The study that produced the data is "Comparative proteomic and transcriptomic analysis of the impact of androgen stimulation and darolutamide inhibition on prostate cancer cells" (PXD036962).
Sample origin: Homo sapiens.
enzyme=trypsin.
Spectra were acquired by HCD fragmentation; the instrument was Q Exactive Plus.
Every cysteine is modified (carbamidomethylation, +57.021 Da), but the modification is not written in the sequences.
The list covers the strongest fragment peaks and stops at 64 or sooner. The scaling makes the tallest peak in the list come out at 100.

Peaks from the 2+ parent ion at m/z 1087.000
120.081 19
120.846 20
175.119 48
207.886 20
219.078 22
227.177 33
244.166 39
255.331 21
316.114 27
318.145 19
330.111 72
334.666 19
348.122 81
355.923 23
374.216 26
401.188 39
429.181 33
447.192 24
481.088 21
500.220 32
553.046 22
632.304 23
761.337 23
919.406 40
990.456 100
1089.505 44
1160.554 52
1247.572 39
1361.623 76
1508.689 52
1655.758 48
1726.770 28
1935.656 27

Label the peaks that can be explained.
120.08: immonium F
175.12: y1+
219.08: AM[Oxidation] internal
318.15: AM[Oxidation]V internal
330.11: b3-H2O+
348.12: b3+
374.22: y3+
429.18: b4-H2O+
447.19: b4+
500.22: b5-H2O+
632.30: y5+
761.34: y6+
919.41: y8+
990.46: y9+
1089.51: y10+
1160.55: y11+
1247.57: y12+
1361.62: y13+
1508.69: y14+
1655.76: y15+
1726.77: y16+

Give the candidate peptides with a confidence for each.
EAM[Oxidation]VAFFNSAVASAEEEQAR
How sure: 0.99
Close rivals: none found

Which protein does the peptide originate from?
Golgin subfamily A member 2 (GOLGA2, Q08379), residues 734 to 753.

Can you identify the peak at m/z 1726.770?
m/z: 1726.770 | Ion: y16+ | Description: the last 16 residues (AFFNSAVASAEEEQAR), charge 1+